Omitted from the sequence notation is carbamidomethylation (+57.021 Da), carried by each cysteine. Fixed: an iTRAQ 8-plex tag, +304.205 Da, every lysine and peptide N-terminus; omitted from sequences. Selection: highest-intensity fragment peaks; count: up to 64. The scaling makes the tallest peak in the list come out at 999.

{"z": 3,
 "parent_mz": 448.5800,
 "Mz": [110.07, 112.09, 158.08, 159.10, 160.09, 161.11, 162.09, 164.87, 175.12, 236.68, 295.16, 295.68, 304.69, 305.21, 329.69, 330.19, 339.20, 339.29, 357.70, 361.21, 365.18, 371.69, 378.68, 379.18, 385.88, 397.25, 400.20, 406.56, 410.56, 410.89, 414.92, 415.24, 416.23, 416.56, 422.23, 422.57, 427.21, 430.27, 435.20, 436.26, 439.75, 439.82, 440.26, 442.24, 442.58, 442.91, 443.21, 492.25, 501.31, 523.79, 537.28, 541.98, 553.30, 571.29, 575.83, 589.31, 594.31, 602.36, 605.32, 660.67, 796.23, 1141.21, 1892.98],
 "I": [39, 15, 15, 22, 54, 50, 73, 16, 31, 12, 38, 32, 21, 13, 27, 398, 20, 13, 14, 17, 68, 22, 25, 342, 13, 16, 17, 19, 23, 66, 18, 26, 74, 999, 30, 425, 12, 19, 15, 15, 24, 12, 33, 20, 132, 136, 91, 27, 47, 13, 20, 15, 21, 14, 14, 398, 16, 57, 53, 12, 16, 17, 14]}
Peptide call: NADHTAGVVR
How sure: fairly high
Other contenders: nothing close
PTMs: only the fixed ones | Formula: C49[13C]7H94N19[15N]O18 | Calculated monoisotopic mass: 1342.7260 Da | Mass error: -5.8 ppm | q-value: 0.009 | Neutral mass: 1342.718 Da
Peak labels: 442.91 -> parent-H2O^3 isotope; 442.58 -> parent-H2O^3; 602.36 -> y6; 605.32 -> b3; 501.31 -> y5; 110.07 -> Imm-H; 175.12 -> y1; 371.69 -> b4^2; 430.27 -> y4; 361.21 -> y7-H2O^2; 112.09 -> Imm-R-NH3; 305.21 -> intact tag

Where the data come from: Sample organism: Phaeodactylum tricornutum. Sample conditions: material: cells. The proteins were cleaved with trypsin. The mass spectrometer was LTQ Orbitrap Velos.